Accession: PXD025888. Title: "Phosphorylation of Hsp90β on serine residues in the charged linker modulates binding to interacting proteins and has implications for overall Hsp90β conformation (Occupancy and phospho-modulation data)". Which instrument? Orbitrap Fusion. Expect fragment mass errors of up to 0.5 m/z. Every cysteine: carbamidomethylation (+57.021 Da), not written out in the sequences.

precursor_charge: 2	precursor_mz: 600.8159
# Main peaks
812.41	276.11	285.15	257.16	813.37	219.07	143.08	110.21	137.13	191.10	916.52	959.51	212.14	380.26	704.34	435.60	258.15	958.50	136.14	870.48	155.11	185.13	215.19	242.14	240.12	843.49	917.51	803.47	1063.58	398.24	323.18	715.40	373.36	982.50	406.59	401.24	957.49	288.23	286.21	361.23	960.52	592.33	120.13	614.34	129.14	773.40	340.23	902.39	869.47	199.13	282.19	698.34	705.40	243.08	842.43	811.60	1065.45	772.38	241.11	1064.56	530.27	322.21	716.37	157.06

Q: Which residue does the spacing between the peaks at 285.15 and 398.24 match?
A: The interval measures 113.09 and matches leucine or isoleucine (L/I), residue mass 113.08.

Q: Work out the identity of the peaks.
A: 120.13: immonium F; 136.14: immonium Y; 137.13: y1-H2O; 155.11: y1; 212.14: y2; 257.16: a2; 285.15: b2; 322.21: y3-H2O; 323.18: y3-NH3; 340.23: y3; 380.26: b3-H2O; 398.24: b3; 698.34: b7; 704.34: y7; 705.40: y7 isotope; 803.47: y8; 843.49: b8-H2O; 916.52: y9; 917.51: y9 isotope; 1063.58: y10; 1064.56: y10 isotope

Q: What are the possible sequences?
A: HFLVSGGYQGK[+8.0142]
How sure: very high, 99%

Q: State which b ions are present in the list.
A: b2, b3 and b7.

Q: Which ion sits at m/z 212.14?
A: The m/z 212.14 peak is y2, meaning the last 2 residues (GK), charge 1+.